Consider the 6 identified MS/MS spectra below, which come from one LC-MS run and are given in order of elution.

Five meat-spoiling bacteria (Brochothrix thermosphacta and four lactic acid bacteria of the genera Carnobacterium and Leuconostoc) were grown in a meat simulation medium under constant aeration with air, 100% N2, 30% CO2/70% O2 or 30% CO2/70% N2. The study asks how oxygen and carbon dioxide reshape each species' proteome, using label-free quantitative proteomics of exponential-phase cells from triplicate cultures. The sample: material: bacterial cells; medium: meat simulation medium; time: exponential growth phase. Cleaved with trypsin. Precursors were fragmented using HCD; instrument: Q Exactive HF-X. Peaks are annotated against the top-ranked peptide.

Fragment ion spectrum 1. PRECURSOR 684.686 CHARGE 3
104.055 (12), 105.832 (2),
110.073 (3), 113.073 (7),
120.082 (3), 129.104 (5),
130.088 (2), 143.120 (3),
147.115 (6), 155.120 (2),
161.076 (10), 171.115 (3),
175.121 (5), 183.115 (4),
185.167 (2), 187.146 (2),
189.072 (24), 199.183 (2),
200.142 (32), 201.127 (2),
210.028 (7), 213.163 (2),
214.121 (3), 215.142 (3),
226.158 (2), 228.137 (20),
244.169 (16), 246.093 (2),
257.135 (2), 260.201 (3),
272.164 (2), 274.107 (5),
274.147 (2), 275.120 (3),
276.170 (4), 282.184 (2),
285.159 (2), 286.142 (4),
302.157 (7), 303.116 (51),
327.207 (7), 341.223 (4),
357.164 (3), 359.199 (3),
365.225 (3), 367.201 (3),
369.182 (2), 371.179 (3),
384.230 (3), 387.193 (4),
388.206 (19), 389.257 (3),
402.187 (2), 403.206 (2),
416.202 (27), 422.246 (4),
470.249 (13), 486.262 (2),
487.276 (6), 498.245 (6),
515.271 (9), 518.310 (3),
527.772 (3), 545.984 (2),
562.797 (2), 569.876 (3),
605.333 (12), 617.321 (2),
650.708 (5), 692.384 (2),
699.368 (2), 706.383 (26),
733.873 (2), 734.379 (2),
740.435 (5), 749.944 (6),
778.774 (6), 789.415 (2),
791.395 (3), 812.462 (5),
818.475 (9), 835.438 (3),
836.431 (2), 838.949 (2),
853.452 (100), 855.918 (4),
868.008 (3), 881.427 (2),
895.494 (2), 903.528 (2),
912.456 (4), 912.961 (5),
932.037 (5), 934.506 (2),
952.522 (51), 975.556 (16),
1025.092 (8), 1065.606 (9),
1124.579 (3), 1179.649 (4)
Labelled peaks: 110.073 immonium H; 120.082 immonium F; 129.104 y1-18; 130.088 y1-17; 147.115 y1; 200.142 a2; 226.158 y2-18; 228.137 b2; 244.169 y2; 272.164 y5^2; 341.223 b3; 562.797 y10^2; 733.873 y13^2; 734.379 y13^2 M+1; 791.395 y14^2; 855.918 y15^2; 912.456 y16^2; 912.961 y16^2 M+1; 1124.579 y10
Suggested sequence: NLIEDLNDPAHFEAEVPK as its M+1 isotope [90%]
Backbone bonds with an ion: 8 of 17 | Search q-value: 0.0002 | Species: Carnobacterium maltaromaticum | Observed mass: 2051.036 Da (M+1 peak) | Residues the ladder does not order: N1-L2, L6-D8, P9-E13, A14-V16

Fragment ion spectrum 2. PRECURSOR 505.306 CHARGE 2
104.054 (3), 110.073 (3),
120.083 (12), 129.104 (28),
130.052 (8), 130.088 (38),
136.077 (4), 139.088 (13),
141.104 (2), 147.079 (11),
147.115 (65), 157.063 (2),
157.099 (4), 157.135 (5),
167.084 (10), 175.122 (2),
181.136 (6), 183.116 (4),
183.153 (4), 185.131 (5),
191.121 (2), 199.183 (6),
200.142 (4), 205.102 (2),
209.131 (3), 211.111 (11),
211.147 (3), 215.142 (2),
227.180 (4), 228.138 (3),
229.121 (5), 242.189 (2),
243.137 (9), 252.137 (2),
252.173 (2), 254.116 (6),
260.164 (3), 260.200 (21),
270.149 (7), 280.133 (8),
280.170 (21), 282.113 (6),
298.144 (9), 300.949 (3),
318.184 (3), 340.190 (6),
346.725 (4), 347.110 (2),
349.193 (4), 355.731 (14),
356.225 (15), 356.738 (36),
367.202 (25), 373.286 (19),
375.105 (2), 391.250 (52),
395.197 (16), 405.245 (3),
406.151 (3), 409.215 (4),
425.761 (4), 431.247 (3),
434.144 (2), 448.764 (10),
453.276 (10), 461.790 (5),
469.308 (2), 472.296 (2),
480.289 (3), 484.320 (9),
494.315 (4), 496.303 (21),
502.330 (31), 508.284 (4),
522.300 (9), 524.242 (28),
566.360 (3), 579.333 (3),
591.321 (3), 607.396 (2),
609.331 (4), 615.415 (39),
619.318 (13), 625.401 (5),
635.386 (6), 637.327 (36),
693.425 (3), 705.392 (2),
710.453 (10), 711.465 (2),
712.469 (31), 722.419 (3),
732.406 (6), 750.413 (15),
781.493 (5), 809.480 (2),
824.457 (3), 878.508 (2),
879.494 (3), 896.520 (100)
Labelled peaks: 129.104 y1-18; 130.088 y1-17; 139.088 S(-h2o)P-28 internal; 147.115 y1; 167.084 S(-h2o)P internal; 183.153 PL-28 internal; 199.183 LI-28 internal; 211.111 b2-18; 211.147 PL internal; 215.142 LE-28 internal; 227.180 LI internal; 229.121 b2; 242.189 y2-18; 243.137 LE internal; 260.200 y2; 270.149 a3; 280.133 b3-18; 280.170 S(-h2o)PL internal; 282.113 DS(-h2o)P internal; 298.144 b3; 340.190 PLE internal; 356.225 LEL internal; 356.738 y6^2; 367.202 a4; 373.286 y3; 391.250 y7^2; 395.197 b4; 409.215 S(-h2o)PLE internal; 448.764 y8^2; 453.276 PLEL internal; 469.308 LELI internal; 480.289 a5; 484.320 y4-18; 496.303 precursor-18^2; 502.330 y4; 508.284 b5; 566.360 PLELI internal; 609.331 a6; 615.415 y5; 619.318 b6-18; 637.327 b6; 712.469 y6; 722.419 a7; 732.406 b7-18; 750.413 b7; 781.493 y7; 878.508 y8-18; 879.494 y8-17; 896.520 y8
Suggested sequence: IDS(-h2o)PLELIK [85%]; or something unlisted [15%]
Backbone bonds with an ion: 8 of 8 | Species: Carnobacterium maltaromaticum | Observed mass: 1008.597 Da | Residues the ladder does not order: none

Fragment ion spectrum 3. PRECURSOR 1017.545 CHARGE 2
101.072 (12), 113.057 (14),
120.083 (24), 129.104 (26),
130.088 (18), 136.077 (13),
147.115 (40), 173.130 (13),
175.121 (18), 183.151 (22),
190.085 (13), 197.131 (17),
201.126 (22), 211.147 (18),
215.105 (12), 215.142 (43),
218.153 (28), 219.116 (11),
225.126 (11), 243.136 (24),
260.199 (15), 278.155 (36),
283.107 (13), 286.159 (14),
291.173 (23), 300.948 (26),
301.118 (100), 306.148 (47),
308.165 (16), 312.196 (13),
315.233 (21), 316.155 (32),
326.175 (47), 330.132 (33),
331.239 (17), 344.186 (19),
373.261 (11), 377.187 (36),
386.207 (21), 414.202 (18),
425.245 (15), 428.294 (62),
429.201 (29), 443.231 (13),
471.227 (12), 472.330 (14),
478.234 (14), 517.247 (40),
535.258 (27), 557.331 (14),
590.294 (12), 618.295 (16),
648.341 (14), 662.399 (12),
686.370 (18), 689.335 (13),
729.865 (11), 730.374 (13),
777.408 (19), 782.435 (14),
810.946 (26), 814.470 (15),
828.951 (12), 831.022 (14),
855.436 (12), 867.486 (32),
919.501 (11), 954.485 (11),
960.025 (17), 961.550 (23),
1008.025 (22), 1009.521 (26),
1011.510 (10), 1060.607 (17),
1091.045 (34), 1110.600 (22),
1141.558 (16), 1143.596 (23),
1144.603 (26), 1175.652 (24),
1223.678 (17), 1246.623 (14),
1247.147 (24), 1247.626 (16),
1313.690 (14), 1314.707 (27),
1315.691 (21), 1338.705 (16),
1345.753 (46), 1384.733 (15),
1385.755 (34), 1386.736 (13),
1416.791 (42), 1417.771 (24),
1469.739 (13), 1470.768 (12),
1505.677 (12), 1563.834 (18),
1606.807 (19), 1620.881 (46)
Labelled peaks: 101.072 immonium Q; 120.083 immonium F; 129.104 y1-18; 130.088 y1-17; 147.115 y1; 201.126 y2-17; 218.153 y2; 283.107 b3-18; 301.118 b3; 331.239 y3; 386.207 a4; 414.202 b4; 428.294 y4; 443.231 a5; 471.227 b5; 557.331 y5; 618.295 b6; 686.370 y6; 689.335 b7; 730.374 b14-18^2; 782.435 y14^2; 810.946 y15^2; 814.470 y7; 867.486 y16^2; 960.025 y18^2; 961.550 y8; 1060.607 y9; 1175.652 y10; 1345.753 y12; 1416.791 y13; 1606.807 b15; 1620.881 y15
Suggested sequence: N(deam)GQIGFAGLDVFKEEPLAK [98%]
Backbone bonds with an ion: 16 of 18 | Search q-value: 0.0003 | Species: Carnobacterium maltaromaticum | Observed mass: 2033.075 Da | Residues the ladder does not order: G2-Q3, G8-L9

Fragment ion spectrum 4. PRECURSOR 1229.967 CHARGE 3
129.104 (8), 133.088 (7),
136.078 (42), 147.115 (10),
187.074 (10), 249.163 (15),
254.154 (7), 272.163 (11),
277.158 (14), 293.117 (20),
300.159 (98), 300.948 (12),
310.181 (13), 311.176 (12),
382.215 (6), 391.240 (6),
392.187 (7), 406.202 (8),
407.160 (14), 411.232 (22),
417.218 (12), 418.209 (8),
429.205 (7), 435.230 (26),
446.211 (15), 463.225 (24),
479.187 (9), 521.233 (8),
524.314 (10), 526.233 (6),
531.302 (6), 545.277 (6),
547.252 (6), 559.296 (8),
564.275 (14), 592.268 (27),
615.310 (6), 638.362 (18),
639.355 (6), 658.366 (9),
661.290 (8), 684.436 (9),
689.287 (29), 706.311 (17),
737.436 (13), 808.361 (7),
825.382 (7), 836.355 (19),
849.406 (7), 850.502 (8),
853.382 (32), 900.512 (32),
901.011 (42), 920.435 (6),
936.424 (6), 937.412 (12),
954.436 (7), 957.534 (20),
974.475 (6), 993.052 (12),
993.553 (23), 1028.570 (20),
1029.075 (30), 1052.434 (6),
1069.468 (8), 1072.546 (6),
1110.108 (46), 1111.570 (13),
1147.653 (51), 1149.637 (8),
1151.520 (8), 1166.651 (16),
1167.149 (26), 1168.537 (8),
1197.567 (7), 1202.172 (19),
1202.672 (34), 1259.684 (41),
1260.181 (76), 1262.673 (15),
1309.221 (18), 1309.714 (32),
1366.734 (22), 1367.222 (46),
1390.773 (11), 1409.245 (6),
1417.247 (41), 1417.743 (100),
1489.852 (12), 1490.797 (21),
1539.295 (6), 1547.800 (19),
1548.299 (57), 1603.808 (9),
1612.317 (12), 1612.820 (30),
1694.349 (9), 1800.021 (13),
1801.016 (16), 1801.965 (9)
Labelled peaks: 129.104 y1-18; 136.078 immonium Y; 147.115 y1; 187.074 b2; 249.163 LY-28 internal; 272.163 a3; 277.158 LY internal; 293.117 YE internal; 300.159 b3; 310.181 y2; 311.176 y5-17^2; 392.187 DLY internal; 406.202 LYE internal; 407.160 YEN internal; 411.232 y3; 435.230 a4; 463.225 b4; 521.233 DLYE internal; 524.314 y4; 564.275 a5; 592.268 b5; 638.362 y5; 689.287 b6-17; 706.311 b6; 737.436 y6; 836.355 b7-17; 850.502 y7; 853.382 b7; 900.512 y16^2; 901.011 y16^2 M+1; 936.424 b8-18; 937.412 b8-17; 954.436 b8; 957.534 y17^2; 993.052 y18^2; 993.553 y18^2 M+1; 1028.570 y19^2; 1029.075 y19^2 M+1; 1052.434 b9-17; 1069.468 b9; 1110.108 y20^2; 1147.653 y10; 1151.520 b10-17; 1166.651 y21^2; 1167.149 y21^2 M+1; 1168.537 b10; 1202.172 y22^2; 1202.672 y22^2 M+1; 1259.684 y23^2; 1260.181 y23^2 M+1; 1262.673 y11; 1309.221 y24^2; 1309.714 y24^2 M+1; 1366.734 y25^2; 1390.773 y12; 1417.247 y26^2; 1417.743 y26^2 M+1; 1489.852 y13; 1490.797 y27^2; 1539.295 y28-17^2; 1547.800 y28^2; 1548.299 y28^2 M+1; 1603.808 y29-17^2; 1612.317 y29^2; 1612.820 y29^2 M+1; 1800.021 y16; 1801.016 y16 M+1
Suggested sequence: ADLYENFTDVDAIYAANPNVVKDPAEIVNLTYK as its M+2 isotope [99%]
Backbone bonds with an ion: 27 of 32 | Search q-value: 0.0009 | Species: Carnobacterium maltaromaticum | Observed mass: 3686.879 Da (M+2 peak) | Residues the ladder does not order: A1-D2, P18-V20, P24-E26

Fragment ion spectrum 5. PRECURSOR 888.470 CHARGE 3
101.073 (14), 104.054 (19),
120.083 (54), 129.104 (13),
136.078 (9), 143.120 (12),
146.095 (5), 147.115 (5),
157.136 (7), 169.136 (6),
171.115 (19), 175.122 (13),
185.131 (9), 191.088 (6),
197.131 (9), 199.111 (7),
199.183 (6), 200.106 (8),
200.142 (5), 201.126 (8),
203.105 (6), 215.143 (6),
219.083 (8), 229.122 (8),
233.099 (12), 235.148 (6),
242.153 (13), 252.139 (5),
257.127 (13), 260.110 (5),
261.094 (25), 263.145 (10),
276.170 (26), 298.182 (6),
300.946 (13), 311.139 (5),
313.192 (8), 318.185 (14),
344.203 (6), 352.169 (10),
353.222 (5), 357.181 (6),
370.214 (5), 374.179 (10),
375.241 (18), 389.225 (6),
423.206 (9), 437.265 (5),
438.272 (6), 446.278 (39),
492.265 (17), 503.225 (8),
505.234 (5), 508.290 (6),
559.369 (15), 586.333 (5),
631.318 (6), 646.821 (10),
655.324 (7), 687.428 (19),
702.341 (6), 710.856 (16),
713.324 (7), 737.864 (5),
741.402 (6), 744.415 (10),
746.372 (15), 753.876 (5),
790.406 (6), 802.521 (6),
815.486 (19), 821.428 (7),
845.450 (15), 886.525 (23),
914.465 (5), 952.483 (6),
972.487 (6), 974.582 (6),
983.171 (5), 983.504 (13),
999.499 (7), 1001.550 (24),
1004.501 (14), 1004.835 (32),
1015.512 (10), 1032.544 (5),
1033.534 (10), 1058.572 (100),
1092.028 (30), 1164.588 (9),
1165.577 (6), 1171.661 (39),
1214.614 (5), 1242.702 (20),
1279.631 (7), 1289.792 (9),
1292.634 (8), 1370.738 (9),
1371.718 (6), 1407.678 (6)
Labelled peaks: 101.073 immonium Q; 104.054 immonium M; 143.120 LG-28 internal; 157.136 AL-28 internal; 171.115 LG internal; 175.122 y1; 185.131 AL internal; 197.131 LT-18 internal; 200.106 QA internal; 201.126 VT internal; 215.143 LT internal; 233.099 a2; 242.153 QI internal; 257.127 QQ internal; 260.110 MQ internal; 261.094 b2; 276.170 y2; 313.192 QAL internal; 357.181 ALGD internal; 370.214 QQI internal; 374.179 b3; 375.241 y3; 446.278 y4; 492.265 y9-18^2; 503.225 b4; 559.369 y5; 586.333 y11^2; 631.318 b5; 646.821 b11^2; 687.428 y6; 702.341 b12-17^2; 710.856 b12^2; 737.864 b13-17^2; 741.402 y14-17^2; 744.415 b6; 746.372 b13^2; 815.486 y7; 845.450 b7; 886.525 y8; 914.465 b8-18; 1001.550 y9; 1015.512 b9-18; 1033.534 b9; 1058.572 y10; 1164.588 b10; 1171.661 y11; 1242.702 y12; 1292.634 b11; 1370.738 y13
Suggested sequence: MELEKLTSTMQQALGDAQQIAVTR as its M+1 isotope [99%]
Backbone bonds with an ion: 21 of 23 | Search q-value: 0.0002 | Species: Carnobacterium maltaromaticum | Observed mass: 2662.388 Da (M+1 peak) | Residues the ladder does not order: M1-E2, S8-T9

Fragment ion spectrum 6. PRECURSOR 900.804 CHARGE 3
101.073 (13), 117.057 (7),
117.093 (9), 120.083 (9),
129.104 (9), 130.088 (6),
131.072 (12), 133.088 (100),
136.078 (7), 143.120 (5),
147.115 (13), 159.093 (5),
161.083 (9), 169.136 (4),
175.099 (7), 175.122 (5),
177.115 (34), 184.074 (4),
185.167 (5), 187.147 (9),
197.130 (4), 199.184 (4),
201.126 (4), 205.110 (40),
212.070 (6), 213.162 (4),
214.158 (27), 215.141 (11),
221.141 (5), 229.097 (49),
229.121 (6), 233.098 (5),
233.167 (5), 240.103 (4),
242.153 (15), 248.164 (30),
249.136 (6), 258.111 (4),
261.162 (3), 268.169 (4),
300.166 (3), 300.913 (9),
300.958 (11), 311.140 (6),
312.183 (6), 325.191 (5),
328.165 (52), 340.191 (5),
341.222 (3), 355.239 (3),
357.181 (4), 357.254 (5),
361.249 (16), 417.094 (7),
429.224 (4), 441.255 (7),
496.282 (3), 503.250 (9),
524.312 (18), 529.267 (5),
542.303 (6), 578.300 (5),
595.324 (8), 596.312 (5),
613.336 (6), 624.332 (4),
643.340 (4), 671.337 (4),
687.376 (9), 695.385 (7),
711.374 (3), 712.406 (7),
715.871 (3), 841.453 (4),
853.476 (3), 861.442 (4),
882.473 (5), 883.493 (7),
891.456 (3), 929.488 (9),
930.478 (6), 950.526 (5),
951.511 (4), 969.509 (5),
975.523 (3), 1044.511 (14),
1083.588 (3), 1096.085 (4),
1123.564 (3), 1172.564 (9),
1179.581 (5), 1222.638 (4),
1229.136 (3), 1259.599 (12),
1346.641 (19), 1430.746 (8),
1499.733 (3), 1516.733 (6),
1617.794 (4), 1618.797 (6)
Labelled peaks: 101.073 immonium Q; 129.104 y1-18; 130.088 y1-17; 136.078 immonium Y; 147.115 y1; 212.070 b2-17; 229.097 b2; 248.164 y2; 300.166 a3; 311.140 b3-17; 328.165 b3; 357.181 VEQ internal; 361.249 y3; 441.255 b4; 524.312 y4; 542.303 b5; 595.324 b6-18; 596.312 b6-17; 613.336 b6; 687.376 y5; 695.385 b7-17; 712.406 b7; 841.453 b8; 929.488 y7; 951.511 b9-18; 969.509 b9; 1044.511 y8; 1172.564 y9; 1222.638 b12-18; 1259.599 y10; 1346.641 y11; 1499.733 y13-17; 1516.733 y13; 1617.794 y14; 1618.797 y14 M+1
Suggested sequence: NNVLTAVEQLTGLSSQDNQYYITK as its M+1 isotope [99%]
Backbone bonds with an ion: 20 of 23 | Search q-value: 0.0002 | Species: Carnobacterium maltaromaticum | Observed mass: 2699.390 Da (M+1 peak) | Residues the ladder does not order: G12-L13, N18-Q19